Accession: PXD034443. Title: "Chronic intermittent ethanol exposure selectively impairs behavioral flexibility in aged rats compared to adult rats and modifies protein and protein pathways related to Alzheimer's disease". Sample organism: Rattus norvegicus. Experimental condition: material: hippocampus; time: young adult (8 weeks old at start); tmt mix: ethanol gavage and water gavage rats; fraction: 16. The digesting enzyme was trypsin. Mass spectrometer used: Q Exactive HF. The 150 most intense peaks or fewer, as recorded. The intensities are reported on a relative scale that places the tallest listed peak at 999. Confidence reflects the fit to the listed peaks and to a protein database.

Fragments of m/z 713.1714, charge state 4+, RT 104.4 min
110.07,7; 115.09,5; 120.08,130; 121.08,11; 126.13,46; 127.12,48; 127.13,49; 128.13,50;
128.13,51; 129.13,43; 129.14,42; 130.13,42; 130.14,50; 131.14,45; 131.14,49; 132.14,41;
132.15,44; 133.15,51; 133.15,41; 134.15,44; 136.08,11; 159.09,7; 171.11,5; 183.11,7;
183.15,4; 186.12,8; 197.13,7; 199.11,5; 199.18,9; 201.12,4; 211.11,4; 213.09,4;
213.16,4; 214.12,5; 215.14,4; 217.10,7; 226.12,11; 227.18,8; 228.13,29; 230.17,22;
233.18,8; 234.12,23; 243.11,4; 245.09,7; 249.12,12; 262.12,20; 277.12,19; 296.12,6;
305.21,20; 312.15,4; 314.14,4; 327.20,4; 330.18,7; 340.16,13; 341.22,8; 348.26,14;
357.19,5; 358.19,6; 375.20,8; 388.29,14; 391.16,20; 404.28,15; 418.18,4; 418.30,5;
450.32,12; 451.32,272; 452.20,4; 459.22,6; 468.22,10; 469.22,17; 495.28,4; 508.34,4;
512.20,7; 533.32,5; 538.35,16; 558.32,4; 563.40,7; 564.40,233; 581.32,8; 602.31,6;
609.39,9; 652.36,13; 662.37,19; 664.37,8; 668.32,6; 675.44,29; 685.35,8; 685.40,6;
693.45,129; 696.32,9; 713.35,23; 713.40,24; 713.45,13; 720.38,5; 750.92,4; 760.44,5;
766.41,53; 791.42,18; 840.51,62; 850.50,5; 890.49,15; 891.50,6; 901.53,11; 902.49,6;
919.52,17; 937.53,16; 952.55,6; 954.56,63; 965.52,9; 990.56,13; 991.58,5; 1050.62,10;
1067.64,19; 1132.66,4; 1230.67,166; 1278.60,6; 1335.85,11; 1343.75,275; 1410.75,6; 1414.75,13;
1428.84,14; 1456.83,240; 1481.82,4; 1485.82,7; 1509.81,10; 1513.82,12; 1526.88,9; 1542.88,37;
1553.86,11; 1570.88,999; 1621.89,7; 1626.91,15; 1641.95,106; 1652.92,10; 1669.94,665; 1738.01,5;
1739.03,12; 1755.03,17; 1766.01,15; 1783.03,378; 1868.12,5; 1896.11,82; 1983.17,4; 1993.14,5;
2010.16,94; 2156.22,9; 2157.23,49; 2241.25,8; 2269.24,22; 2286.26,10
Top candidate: [+304.2071]-VEETRPVDIINVLLNFEIK[+304.2071]
Match confidence: 99%
Modified residues: a TMTpro tag on the N-terminus and a TMTpro tag on K19
Elemental formula: C118[13C]14H219N27[15N]4O37
Theoretical neutral mass: 2848.6559 Da
Bonds covered: 16 of 18
From protein: Vacuolar protein sorting 13 homolog C (Vps13c, A0A8I5ZMR7)
Protein positions: 1389-1407
Species: Rattus norvegicus
Observed mass: 2848.656 Da
Annotated peaks: 1570.88 = b11; 1669.94 = b12; 1783.03 = b13; 1343.75 = b9; 451.32 = y1; 1456.83 = b10; 564.40 = y2; 1230.67 = b8; 120.08 = immonium F; 693.45 = y3; 1641.95 = a12; 2010.16 = b15; 1896.11 = b14; 954.56 = y5; 840.51 = y4; 128.13 = tag reporter; 133.15 = tag reporter; 128.13 = tag reporter; 130.14 = tag reporter; 2157.23 = b16; 127.13 = tag reporter; 131.14 = tag reporter; 127.12 = tag reporter; 126.13 = tag reporter; 131.14 = tag reporter; 134.15 = tag reporter; 132.15 = tag reporter; 129.13 = tag reporter; 129.14 = tag reporter; 130.13 = tag reporter; 132.14 = tag reporter; 133.15 = tag reporter; 1542.88 = a11; 228.13 = IN internal; 675.44 = y3-H2O; 234.12 = NF-CO internal; 2269.24 = b17-NH3; 391.16 = NFE internal; 262.12 = NF internal; 305.21 = intact tag; 277.12 = FE internal; 1067.64 = y6; 662.37 = b3; 1755.03 = a13; 919.52 = b5; 937.53 = y5-NH3; 404.28 = b1; 1766.01 = b13-NH3; 1428.84 = a10; 652.36 = PVDIIN internal; 249.12 = FE-CO internal; 1553.86 = b11-NH3; 121.08 = immonium F M+1; 1652.92 = b12-NH3; 1050.62 = y6-NH3; 2286.26 = b17; 199.18 = II-CO internal; 341.22 = IIN internal; 375.20 = LNF internal; 186.12 = NV-CO internal; 227.18 = II internal; 197.13 = PV internal; 902.49 = b5-NH3; 533.32 = b2; 214.12 = NV internal; 1993.14 = b15-NH3; 1868.12 = a14; 327.20 = INV internal; 312.15 = PVD internal; 213.16 = VL internal; 558.32 = b7++